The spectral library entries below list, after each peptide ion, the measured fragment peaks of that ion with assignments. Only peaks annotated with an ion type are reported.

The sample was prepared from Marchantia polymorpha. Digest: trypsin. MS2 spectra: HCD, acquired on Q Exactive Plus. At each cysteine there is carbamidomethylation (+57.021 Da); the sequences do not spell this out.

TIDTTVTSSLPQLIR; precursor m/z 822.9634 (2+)
[
101.071 (43) = imm. Q
173.128 (38) = internal-TV-CO
175.119 (199) = y(1)
187.144 (626) = a(2)
201.123 (62) = internal-TV
215.138 (222) = b(2)
217.081 (80) = internal-DT
229.117 (27) = internal-ID
288.202 (43) = y(2)
300.118 (126) = internal-DTT-H2O
312.153 (49) = b(3)-H2O
318.128 (36) = internal-DTT
330.165 (198) = b(3)
385.207 (35) = internal-SSLP
401.285 (28) = y(3)
413.204 (80) = b(4)-H2O
417.195 (30) = internal-DTTV
431.211 (92) = b(4)
514.249 (173) = b(5)-H2O
532.261 (42) = b(5)
609.370 (43) = y(5)-NH3
613.316 (106) = b(6)-H2O
626.397 (561) = y(5)
631.326 (32) = b(6)
714.366 (35) = b(7)-H2O
739.479 (146) = y(6)
826.513 (240) = y(7)
913.545 (403) = y(8)
1014.591 (1000) = y(9)
1113.662 (368) = y(10)
1214.709 (196) = y(11)
1315.762 (89) = y(12)
1430.782 (211) = y(13)
]
Match confidence: 99%

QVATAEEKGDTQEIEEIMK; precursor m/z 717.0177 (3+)
[
101.071 (172) = a(1)
129.102 (460) = y(1)-H2O
130.086 (192) = y(1)-NH3
147.112 (399) = y(1)
200.139 (501) = a(2)
210.123 (150) = b(2)-H2O
228.134 (257) = b(2)
254.149 (1000) = internal-VAT-H2O
272.160 (679) = internal-VAT
278.153 (258) = y(2)
343.198 (368) = internal-VATA
373.170 (134) = internal-ATAE
383.190 (135) = b(4)-NH3
649.322 (195) = y(5)
711.011 (785) = precursor-H2O^3
762.409 (168) = y(6)
839.898 (126) = y(14)^2
875.417 (300) = y(15)^2
891.444 (149) = y(7)
925.939 (220) = y(16)^2
961.456 (573) = y(17)^2
1292.605 (203) = y(11)
]
Match confidence: 99%

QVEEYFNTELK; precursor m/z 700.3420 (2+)
[
101.071 (168) = a(1)
102.055 (522) = imm. E
120.081 (384) = imm. F
129.102 (259) = y(1)-H2O
130.086 (242) = y(1)-NH3
136.075 (315) = imm. Y
147.112 (434) = y(1)
200.139 (1000) = a(2)
210.123 (310) = b(2)-H2O
211.107 (482) = b(2)-NH3
213.086 (67) = internal-TE-H2O
216.098 (93) = internal-NT
228.134 (332) = b(2)
231.097 (90) = internal-TE
241.081 (269) = internal-EE-H2O
242.186 (66) = y(2)-H2O
259.092 (530) = internal-EE
260.197 (424) = y(2)
262.118 (62) = internal-FN
339.165 (185) = b(3)-H2O
340.149 (355) = b(3)-NH3
345.141 (67) = internal-NTE
357.176 (86) = b(3)
371.229 (119) = y(3)-H2O
389.237 (142) = y(3)
468.210 (122) = b(4)-H2O
469.193 (280) = b(4)-NH3
490.285 (278) = y(4)
587.298 (81) = y(5)-NH3
604.331 (446) = y(5)
631.267 (60) = b(5)-H2O
632.258 (78) = b(5)-NH3
691.334 (855) = precursor-H2O^2
751.398 (730) = y(6)
778.335 (80) = b(6)-H2O
914.460 (700) = y(7)
1025.483 (91) = y(8)-H2O
1043.504 (330) = y(8)
1122.478 (161) = b(9)-H2O
1123.462 (97) = b(9)-NH3
1155.521 (104) = y(9)-NH3
1172.544 (766) = y(9)
]
Match confidence: 99%

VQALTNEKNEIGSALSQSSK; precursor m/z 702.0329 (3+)
[
101.071 (67) = imm. Q
129.102 (214) = y(1)-H2O
147.113 (50) = y(1)
185.128 (55) = internal-AL
200.103 (72) = internal-QA
200.139 (84) = a(2)
211.107 (350) = b(2)-NH3
216.098 (100) = internal-TN
228.134 (1000) = b(2)
234.145 (89) = y(2)
244.092 (43) = internal-NE
299.171 (490) = b(3)
321.175 (156) = y(3)
329.182 (46) = internal-LTN
345.141 (64) = internal-TNE
412.255 (43) = b(4)
449.231 (86) = y(4)
536.266 (294) = y(5)
555.769 (57) = b(10)-NH3^2
564.290 (82) = b(10)^2
649.349 (229) = y(6)
674.853 (94) = y(13)^2
720.385 (156) = y(7)
739.375 (89) = y(14)^2
787.884 (48) = y(15)-NH3^2
796.394 (149) = y(15)^2
807.417 (242) = y(8)
837.908 (77) = y(16)-H2O^2
838.405 (90) = y(16)-NH3^2
846.424 (63) = y(9)-H2O
846.921 (275) = y(16)^2
864.441 (925) = y(9)
894.458 (43) = y(17)-H2O^2
894.947 (51) = y(17)-NH3^2
903.465 (307) = y(17)^2
929.979 (151) = y(18)-H2O^2
938.982 (993) = y(18)^2
977.525 (219) = y(10)
994.495 (134) = y(19)-NH3^2
1127.565 (182) = b(10)
1220.608 (159) = y(12)
]
Match confidence: 99%